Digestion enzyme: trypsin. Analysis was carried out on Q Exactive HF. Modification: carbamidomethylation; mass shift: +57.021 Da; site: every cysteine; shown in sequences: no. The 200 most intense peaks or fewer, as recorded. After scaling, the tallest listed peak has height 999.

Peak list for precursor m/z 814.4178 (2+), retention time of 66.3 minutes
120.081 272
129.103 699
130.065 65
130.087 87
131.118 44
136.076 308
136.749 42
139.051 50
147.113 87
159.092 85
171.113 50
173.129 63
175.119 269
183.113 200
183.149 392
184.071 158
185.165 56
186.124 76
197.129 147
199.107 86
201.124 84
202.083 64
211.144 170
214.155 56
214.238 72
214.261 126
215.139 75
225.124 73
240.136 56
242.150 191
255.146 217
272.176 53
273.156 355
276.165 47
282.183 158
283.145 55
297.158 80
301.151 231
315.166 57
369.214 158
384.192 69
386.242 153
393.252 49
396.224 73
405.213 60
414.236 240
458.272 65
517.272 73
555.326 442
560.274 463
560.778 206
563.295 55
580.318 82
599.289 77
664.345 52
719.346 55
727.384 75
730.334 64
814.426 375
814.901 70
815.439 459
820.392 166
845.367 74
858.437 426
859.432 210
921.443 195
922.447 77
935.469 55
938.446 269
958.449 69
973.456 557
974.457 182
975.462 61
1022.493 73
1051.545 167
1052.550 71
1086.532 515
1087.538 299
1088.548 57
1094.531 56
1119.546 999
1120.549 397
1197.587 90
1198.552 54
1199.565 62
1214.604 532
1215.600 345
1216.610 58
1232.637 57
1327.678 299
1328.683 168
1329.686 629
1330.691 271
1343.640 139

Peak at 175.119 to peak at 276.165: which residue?
Measured gap 101.046 versus residue mass 101.048: a match to threonine (T).

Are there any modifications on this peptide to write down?
None to report.

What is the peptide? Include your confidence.
VGKEYISALFDETR (confidence 0.99)

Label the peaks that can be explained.
120.081: imm(F), 129.103: a2, 136.076: imm(Y), 175.119: y1, 276.165: y2, 297.158: int(GKE-H2O), 315.166: int(GKE), 386.242: a4, 396.224: b4-H2O, 405.213: y3, 414.236: b4, 517.272: y9-H2O++, 560.274: b5-NH3, 599.289: y10-NH3++, 727.384: y12-H2O++, 921.443: y8-NH3, 922.447: y8-NH3 iso1, 938.446: y8, 1051.545: y9, 1052.550: y9 iso1, 1197.587: y10-NH3, 1214.604: y10, 1215.600: y10 iso1, 1216.610: y10 iso2, 1343.640: y11

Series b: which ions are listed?
b4.

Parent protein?
Peptidase M16 C-terminal domain-containing protein (DPMN_154499, A0A9D4J5S5), residues 277 to 290.

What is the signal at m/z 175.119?
At m/z 175.119 the ion is y1, which denotes the last residue (R), charge 1+.

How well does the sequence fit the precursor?
The error is -2.6 ppm, given a calculated m/z of 814.4199.